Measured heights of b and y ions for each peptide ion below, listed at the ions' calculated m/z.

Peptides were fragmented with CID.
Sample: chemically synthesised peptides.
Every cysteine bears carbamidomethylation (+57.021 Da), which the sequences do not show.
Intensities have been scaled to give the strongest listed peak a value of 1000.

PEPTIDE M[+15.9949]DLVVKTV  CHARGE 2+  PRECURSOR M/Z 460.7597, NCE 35
219.134, 328 <y(2)>; 263.070, 422 <b(2)>; 273.186, 1 <y(5)(2+)>
347.229, 957 <y(3)>; 351.696, 11 <b(6)(2+)>; 376.154, 1000 <b(3)>
402.220, 761 <b(7)(2+)>; 446.297, 938 <y(4)>; 475.222, 616 <b(4)>
545.366, 847 <y(5)>; 574.291, 691 <b(5)>; 658.450, 324 <y(6)>
702.385, 232 <b(6)>; 773.477, 49 <y(7)>; 803.433, 638 <b(7)>

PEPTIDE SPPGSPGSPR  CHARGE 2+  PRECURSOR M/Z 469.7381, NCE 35
175.119, 2 <y(1)>; 185.092, 206 <b(2)>; 257.143, 4 <y(5)(2+)>
272.172, 21 <y(2)>; 282.145, 37 <b(3)>; 300.659, 3 <y(6)(2+)>
329.169, 1 <y(7)(2+)>; 339.166, 23 <b(4)>; 359.204, 7 <y(3)>
377.696, 704 <y(8)(2+)>; 416.225, 15 <y(4)>; 426.198, 368 <b(5)>
426.222, 368 <y(9)(2+)>; 513.278, 228 <y(5)>; 523.251, 4 <b(6)>
580.273, 2 <b(7)>; 600.310, 46 <y(6)>; 657.331, 119 <y(7)>
667.305, 12 <b(8)>; 754.384, 1000 <y(8)>; 764.357, 1 <b(9)>

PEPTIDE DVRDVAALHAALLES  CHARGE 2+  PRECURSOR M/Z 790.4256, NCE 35
235.092, 3 <y(2)>; 348.177, 9 <y(3)>; 364.190, 1 <b(7)(2+)>
371.204, 14 <b(3)>; 427.243, 14 <y(8)(2+)>; 461.261, 8 <y(4)>
486.231, 31 <b(4)>; 489.262, 151 <b(9)(2+)>; 498.280, 24 <y(10)(2+)>
524.780, 288 <b(10)(2+)>; 532.298, 19 <y(5)>; 560.299, 526 <b(11)(2+)>
585.299, 29 <b(5)>; 603.335, 119 <y(6)>; 605.327, 3 <y(12)(2+)>
616.841, 994 <b(12)(2+)>; 656.336, 41 <b(6)>; 673.383, 489 <b(13)(2+)>
683.378, 22 <y(13)(2+)>; 727.373, 66 <b(7)>; 732.912, 222 <y(14)(2+)>
737.904, 1000 <b(14)(2+)>; 740.394, 120 <y(7)>; 840.457, 223 <b(8)>
853.478, 37 <y(8)>; 924.515, 22 <y(9)>; 977.516, 145 <b(9)>
995.552, 17 <y(10)>; 1048.553, 106 <b(10)>; 1094.620, 21 <y(11)>
1119.591, 68 <b(11)>; 1209.647, 7 <y(12)>; 1232.675, 27 <b(12)>
1345.759, 6 <b(13)>; 1365.749, 1 <y(13)>

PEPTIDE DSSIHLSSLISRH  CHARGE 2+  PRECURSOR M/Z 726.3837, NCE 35
203.066, 1 <b(2)>; 290.098, 30 <b(3)>; 312.178, 35 <y(2)>
327.166, 6 <b(6)(2+)>; 356.709, 14 <y(6)(2+)>; 370.682, 10 <b(7)(2+)>
399.210, 172 <y(3)>; 400.225, 20 <y(7)(2+)>; 403.182, 13 <b(4)>
414.198, 11 <b(8)(2+)>; 456.767, 114 <y(8)(2+)>; 470.740, 14 <b(9)(2+)>
512.294, 257 <y(4)>; 525.296, 498 <y(9)(2+)>; 527.282, 21 <b(10)(2+)>
540.241, 328 <b(5)>; 581.838, 114 <y(10)(2+)>; 625.354, 385 <y(11)(2+)>
625.378, 385 <y(5)>; 648.849, 433 <b(12)(2+)>; 653.325, 412 <b(6)>
668.870, 922 <y(12)(2+)>; 712.410, 326 <y(6)>; 740.357, 91 <b(7)>
799.442, 1000 <y(7)>; 827.389, 58 <b(8)>; 912.526, 668 <y(8)>
940.473, 90 <b(9)>; 1049.585, 427 <y(9)>; 1053.557, 127 <b(10)>
1140.589, 28 <b(11)>; 1162.669, 15 <y(10)>; 1249.701, 5 <y(11)>
1296.691, 268 <b(12)>; 1336.733, 1 <y(12)>

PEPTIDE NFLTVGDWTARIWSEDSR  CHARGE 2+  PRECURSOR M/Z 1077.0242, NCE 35
375.203, 26 <b(3)>; 377.178, 38 <y(3)>; 476.250, 13 <b(4)>
506.221, 10 <y(4)>; 560.281, 6 <y(9)(2+)>; 575.319, 15 <b(5)>
593.253, 33 <y(5)>; 610.805, 5 <y(10)(2+)>; 632.340, 2 <b(6)>
703.844, 1000 <y(11)(2+)>; 747.367, 28 <b(7)>; 761.358, 26 <y(12)(2+)>
779.332, 96 <y(6)>; 780.902, 11 <b(13)(2+)>; 789.868, 21 <y(13)(2+)>
824.418, 3 <b(14)(2+)>; 839.403, 32 <y(14)(2+)>; 889.926, 43 <y(15)(2+)>
892.416, 99 <y(7)>; 933.446, 18 <b(8)>; 946.452, 90 <b(16)(2+)>
946.469, 90 <y(16)(2+)>; 1020.003, 44 <y(17)(2+)>; 1034.494, 93 <b(9)>
1048.517, 46 <y(8)>; 1105.531, 4 <b(10)>; 1119.554, 12 <y(9)>
1220.602, 13 <y(10)>; 1261.632, 58 <b(11)>; 1374.716, 45 <b(12)>
1406.681, 166 <y(11)>; 1521.708, 6 <y(12)>; 1560.796, 64 <b(13)>
1578.729, 15 <y(13)>; 1647.828, 11 <b(14)>; 1677.798, 2 <y(14)>
1776.870, 74 <b(15)>; 1778.846, 25 <y(15)>; 1891.897, 819 <b(16)>
1891.930, 819 <y(16)>; 1978.929, 27 <b(17)>